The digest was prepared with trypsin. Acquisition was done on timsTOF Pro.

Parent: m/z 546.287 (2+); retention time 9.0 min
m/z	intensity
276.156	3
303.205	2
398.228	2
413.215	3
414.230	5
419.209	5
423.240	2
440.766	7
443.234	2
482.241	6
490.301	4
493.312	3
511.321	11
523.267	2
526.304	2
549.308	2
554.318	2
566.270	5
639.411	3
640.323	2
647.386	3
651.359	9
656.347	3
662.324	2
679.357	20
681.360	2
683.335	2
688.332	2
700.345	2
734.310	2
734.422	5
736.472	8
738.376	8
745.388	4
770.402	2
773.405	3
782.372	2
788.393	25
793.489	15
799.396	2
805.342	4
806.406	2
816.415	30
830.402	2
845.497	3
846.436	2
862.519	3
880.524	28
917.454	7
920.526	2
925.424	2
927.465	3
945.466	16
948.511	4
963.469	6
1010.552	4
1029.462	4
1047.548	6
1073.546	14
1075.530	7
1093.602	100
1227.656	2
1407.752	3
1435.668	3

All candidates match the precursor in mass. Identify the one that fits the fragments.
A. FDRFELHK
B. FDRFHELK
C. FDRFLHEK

Answer C: FDRFLHEK.

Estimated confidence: 0.98
What each peak is: y2 276.156 | y3 413.215 | b3 419.209 | y4 526.304 | int RFLH 554.318 | b4 566.270 | a5 651.359 | y5-NH3 656.347 | b5-NH3 662.324 | b5 679.357 | b6-NH3 799.396 | b6 816.415 | b7-H2O 927.465 | b7 945.466